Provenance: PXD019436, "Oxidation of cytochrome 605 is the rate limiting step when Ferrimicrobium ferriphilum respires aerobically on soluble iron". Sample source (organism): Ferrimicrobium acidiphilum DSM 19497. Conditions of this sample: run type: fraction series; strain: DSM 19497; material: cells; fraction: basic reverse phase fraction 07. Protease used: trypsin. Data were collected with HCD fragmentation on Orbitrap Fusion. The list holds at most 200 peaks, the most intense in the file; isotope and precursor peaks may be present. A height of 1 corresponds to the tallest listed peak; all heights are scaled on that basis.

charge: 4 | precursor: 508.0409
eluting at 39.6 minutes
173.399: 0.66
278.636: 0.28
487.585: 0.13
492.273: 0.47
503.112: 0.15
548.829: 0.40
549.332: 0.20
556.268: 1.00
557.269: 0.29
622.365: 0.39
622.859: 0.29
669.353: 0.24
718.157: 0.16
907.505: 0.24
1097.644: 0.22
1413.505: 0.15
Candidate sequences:
1. QLIAIHPDLLFVLPM(ox)HR (prob. 60%)
Ion assignments: y4 556.268, y4^2 278.636, y5 669.353, b10-NH3 1097.644, b10-H2O^2 548.829, b11-H2O^2 622.365, b11-NH3^2 622.859, b10-H2O^2 M+1 549.332, y4 M+1 557.269